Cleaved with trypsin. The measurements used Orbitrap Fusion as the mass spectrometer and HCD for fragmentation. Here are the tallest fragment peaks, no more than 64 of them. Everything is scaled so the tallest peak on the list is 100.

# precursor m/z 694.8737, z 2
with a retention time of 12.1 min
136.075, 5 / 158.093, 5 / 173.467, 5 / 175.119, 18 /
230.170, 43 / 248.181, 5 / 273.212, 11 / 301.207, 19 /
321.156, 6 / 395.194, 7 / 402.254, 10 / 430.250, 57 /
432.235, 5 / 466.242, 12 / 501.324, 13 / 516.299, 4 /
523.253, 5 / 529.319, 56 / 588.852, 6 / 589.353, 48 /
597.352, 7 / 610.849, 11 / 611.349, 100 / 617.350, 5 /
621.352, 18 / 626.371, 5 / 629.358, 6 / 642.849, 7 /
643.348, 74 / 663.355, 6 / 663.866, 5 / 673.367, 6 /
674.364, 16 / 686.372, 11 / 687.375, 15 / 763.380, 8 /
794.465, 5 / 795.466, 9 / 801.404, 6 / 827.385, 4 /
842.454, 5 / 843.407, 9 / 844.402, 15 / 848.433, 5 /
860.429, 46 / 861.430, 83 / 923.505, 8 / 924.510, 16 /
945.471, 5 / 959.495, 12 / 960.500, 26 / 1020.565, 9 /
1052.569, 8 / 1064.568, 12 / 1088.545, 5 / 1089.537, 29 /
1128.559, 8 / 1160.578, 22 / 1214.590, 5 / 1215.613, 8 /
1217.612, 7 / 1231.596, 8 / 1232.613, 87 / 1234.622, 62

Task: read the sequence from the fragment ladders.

At charge 2+, a precursor m/z of 694.8737 gives a neutral mass of 1387.733 Da.

y series, reading in from the C-terminus, initial value water plus a proton (19.018):
y1 175.119: +156.101 = R
y3 466.242: +291.123 = a gap that may be Q + Y (this step gives no order)
y 763.380: +297.138 = a gap, not read here
y 860.429: +97.049 = P
y 959.495: +99.066 = V
y 1088.545: +129.050 = E
Difference between MH+ and the last y ion: 300.20 = A with the terminal +229.16

The b ions, taken from the N-terminus, build up from a proton (1.007):
b1 301.207: +300.200 = A with the terminal +229.16
b2 430.250: +129.043 = E
b3 529.319: +99.069 = V
b4 626.371: +97.052 = P
b6 794.465: +168.094 = a gap that may be A + P (this step gives no order)
b7 923.505: +129.040 = E
From the final b ion to the full peptide (MH+, water subtracted): 447.22 = a gap, not read here

What the steps support is (+229.16)-AEVP<gap 168.094>E<gap 291.123>R; they leave the rest open.

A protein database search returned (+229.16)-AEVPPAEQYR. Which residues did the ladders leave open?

PA weighs 168.090, for the gap of 168.094.
QY weighs 291.122, for the gap of 291.123.
The whole peptide comes to 1387.730 Da, against 1387.733 measured.

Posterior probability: 0.99
Fragment annotation:
136.08	imm(Y)
158.09	y(1)-NH3
175.12	y(1)
230.17	tag ion
273.21	a(1)
301.21	b(1)
321.16	y(2)-NH3
395.19	int PPAE
402.25	a(2)
430.25	b(2)
466.24	y(3)
501.32	a(3)
523.25	int PPAEQ
529.32	b(3)
626.37	b(4)
763.38	y(6)
794.47	b(6)
843.41	y(7)-NH3
860.43	y(7)
923.51	b(7)
959.50	y(8)
1088.55	y(9)